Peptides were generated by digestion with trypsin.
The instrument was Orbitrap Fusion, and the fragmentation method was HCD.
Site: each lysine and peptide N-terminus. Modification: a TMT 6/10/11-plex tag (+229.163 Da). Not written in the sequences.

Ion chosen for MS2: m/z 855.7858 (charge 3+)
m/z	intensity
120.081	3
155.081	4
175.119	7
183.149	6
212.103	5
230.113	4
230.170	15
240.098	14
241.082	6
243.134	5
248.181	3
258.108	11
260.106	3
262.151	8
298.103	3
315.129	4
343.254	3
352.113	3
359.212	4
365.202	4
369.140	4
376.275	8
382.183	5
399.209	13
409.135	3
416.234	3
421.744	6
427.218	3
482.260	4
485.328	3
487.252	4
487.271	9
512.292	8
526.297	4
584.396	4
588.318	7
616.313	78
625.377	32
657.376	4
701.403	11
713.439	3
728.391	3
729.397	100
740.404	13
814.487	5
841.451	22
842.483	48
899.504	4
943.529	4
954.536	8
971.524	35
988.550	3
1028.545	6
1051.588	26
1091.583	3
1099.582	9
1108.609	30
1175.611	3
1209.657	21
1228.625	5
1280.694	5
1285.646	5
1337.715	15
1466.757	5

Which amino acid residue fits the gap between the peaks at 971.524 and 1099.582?
The residue matching the gap of 128.058 is glutamine (Q), residue mass 128.059.

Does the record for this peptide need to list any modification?
No, none.

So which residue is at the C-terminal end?
R, arginine.

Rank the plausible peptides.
{"EGAEIIEQEGATGPLTDLLHSR": "99%"}

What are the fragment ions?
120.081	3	?
155.081	4	int. GP
175.119	7	y1
183.149	6	?
212.103	5	int. GAT-H2O
230.113	4	int. GAT
230.170	15	whole tag
240.098	14	int. EQ-H2O
241.082	6	?
243.134	5	int. EI
248.181	3	?
258.108	11	int. EQ
260.106	3	?
262.151	8	y2
298.103	3	?
315.129	4	int. QEG
343.254	3	?
352.113	3	?
359.212	4	b1
365.202	4	?
369.140	4	?
376.275	8	?
382.183	5	y3-NH3
399.209	13	y3
409.135	3	?
416.234	3	b2
421.744	6	?
427.218	3	int. PLTD
482.260	4	?
485.328	3	?
487.252	4	?
487.271	9	b3
512.292	8	y4
526.297	4	y9^2
584.396	4	?
588.318	7	a4
616.313	78	b4
625.377	32	y5
657.376	4	?
701.403	11	a5
713.439	3	?
728.391	3	?
729.397	100	b5
740.404	13	y6
814.487	5	a6
841.451	22	y7
842.483	48	b6
899.504	4	?
943.529	4	a7
954.536	8	y8
971.524	35	b7
988.550	3	?
1028.545	6	?
1051.588	26	y9
1091.583	3	y10-NH3
1099.582	9	b8
1108.609	30	y10
1175.611	3	?
1209.657	21	y11
1228.625	5	b9
1280.694	5	y12
1285.646	5	b10
1337.715	15	y13
1466.757	5	y14

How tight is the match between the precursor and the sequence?
Computed m/z 855.7834, giving +2.8 ppm error.

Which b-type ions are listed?
b1, b2, b3, b4, b5, b6, b7, b8, b9 and b10.

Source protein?
Armadillo segment polarity protein (arm, P18824), residues 639 to 660.